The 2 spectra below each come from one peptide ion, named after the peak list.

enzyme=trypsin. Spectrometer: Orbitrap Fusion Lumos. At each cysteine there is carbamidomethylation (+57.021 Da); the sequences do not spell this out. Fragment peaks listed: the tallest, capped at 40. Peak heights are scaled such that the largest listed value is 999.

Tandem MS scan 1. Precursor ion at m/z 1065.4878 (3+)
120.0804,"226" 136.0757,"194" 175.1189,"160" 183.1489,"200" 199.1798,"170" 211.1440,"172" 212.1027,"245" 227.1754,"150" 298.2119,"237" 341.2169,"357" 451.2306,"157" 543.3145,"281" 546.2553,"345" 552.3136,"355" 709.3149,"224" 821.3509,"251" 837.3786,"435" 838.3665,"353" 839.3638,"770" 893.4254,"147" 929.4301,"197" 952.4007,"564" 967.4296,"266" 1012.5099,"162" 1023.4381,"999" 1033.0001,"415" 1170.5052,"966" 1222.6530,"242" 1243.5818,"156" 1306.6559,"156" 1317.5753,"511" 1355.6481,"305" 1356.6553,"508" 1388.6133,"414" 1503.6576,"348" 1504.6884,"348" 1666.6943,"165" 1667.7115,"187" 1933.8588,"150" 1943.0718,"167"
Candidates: {"GEDITLFSPSDVPGLYDAFFADQEEFER": "highly likely, 90%"}
Modified residues: none
Calculated monoisotopic mass: 3193.4404 Da
Peak annotations: 120.0804 (imm. F); 136.0757 (imm. Y); 175.1189 (y1); 451.2306 (y3); 546.2553 (internal PGLYD); 709.3149 (y5); 837.3786 (y6); 952.4007 (y7); 967.4296 (y16++); 1023.4381 (y8); 1170.5052 (y9); 1243.5818 (b12-H2O); 1317.5753 (y10); 1388.6133 (y11); 1504.6884 (y26++); 1666.6943 (y13); 1667.7115 (y13 13C); 1933.8588 (y16)

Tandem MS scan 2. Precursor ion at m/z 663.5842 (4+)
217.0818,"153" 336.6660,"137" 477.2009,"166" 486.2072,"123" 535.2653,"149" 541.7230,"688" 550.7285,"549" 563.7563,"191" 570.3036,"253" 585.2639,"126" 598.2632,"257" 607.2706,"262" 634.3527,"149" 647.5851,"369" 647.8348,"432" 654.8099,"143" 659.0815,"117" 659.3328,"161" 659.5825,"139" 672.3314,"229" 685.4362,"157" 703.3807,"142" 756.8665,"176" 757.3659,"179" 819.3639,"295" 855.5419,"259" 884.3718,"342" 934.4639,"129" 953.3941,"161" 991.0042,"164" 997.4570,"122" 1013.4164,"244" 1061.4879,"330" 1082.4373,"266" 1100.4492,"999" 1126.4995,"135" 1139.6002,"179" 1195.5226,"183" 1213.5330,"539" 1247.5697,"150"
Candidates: {"RTPDDSFLEWHKPASVLHNM(+15.99)VR": "highly likely, 90%"}
Modified residues: oxidation on M20
Calculated monoisotopic mass: 2650.3074 Da
Peak annotations: 336.6660 (y5++); 535.2653 (y4); 570.3036 (y10++); 585.2639 (b5); 634.3527 (y11++); 647.5851 (parent-CH4SO++++); 647.8348 (parent-CH4SO++++ 13C); 659.0815 (parent-H2O++++); 659.3328 (parent-NH3++++); 659.5825 (parent-NH3++++ 13C); 672.3314 (y5); 756.8665 (b12++); 757.3659 (b12++ 13C); 819.3639 (b7); 1061.4879 (b9); 1139.6002 (y10); 1247.5697 (b10)